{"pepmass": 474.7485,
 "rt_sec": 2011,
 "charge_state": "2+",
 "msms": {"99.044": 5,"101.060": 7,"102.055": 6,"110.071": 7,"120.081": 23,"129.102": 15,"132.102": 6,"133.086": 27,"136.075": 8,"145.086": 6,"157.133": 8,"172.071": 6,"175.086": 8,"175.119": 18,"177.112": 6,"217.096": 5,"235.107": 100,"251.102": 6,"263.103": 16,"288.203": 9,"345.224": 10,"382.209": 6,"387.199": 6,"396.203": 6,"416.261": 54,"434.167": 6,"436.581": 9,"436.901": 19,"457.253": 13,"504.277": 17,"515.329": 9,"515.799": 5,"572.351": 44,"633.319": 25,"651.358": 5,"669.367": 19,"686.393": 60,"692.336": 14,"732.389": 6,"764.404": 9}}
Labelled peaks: 175.119 -> y1; 345.224 -> y3; 416.261 -> y4; 515.329 -> y5; 572.351 -> y6; 686.393 -> y7; 263.103 -> b2; 434.167 -> b4; 669.367 -> y7-NH3; 235.107 -> a2; 172.071 -> internal NG; 120.081 -> immonium F
ID: DFNGVAAVR
Probability: 99%
Molecular formula: C41H65N13O13
Monoisotopic mass: 947.4825 Da
Share of listed intensity explained: 58%
Protein match: tRNA pseudouridine synthase-like 1 (PUSL1, Q8N0Z8)
Species: Homo sapiens
Residues the ladder does not order: D1-F2, A7-V8

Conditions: The biological material was derived from Homo sapiens. The sample: strain: LP-1; material: cell line MHC class I immunopeptides; extract: sequential acetonitrile elution (mix). Keep in mind that nobody digested this sample with a protease before measuring it. Acquisition details: instrument Q Exactive, fragmentation HCD.